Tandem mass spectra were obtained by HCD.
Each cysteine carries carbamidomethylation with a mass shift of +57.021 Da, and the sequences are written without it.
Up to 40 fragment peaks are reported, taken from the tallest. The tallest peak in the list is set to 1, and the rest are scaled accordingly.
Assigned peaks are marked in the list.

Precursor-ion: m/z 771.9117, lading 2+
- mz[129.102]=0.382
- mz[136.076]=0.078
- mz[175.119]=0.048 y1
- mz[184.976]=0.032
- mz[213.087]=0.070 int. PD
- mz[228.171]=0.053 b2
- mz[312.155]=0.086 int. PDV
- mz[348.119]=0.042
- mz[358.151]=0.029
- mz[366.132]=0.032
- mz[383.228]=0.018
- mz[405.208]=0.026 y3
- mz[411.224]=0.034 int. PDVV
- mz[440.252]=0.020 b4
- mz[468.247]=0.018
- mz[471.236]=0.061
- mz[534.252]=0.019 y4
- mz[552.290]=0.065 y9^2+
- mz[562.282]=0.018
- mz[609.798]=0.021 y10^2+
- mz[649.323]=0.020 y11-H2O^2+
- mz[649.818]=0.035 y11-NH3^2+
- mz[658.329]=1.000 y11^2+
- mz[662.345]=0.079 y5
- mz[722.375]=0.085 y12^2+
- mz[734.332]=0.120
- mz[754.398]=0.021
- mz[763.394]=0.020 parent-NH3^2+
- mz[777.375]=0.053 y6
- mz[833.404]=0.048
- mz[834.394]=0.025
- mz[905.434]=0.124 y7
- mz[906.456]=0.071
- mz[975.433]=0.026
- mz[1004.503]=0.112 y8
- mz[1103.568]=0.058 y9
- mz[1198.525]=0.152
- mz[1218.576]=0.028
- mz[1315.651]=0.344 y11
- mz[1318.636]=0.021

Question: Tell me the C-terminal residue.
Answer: R, arginine.

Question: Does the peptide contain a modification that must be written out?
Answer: No modifications to list.

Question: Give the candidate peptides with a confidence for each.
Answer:
1. VKPDVVQDKETER | secure

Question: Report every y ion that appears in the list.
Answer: y1, y3, y4, y5, y6, y7, y8, y9, y10, y11 and y12.

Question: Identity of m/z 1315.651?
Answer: The ion y11 gives the peak at m/z 1315.651; it corresponds to the last 11 residues (PDVVQDKETER), charge 1+.

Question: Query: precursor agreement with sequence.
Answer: Calculation gives m/z 771.9097, hence an error of +2.5 ppm.

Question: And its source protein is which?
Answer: RRP15-like protein (RRP15, Q9Y3B9), residues 148 to 160.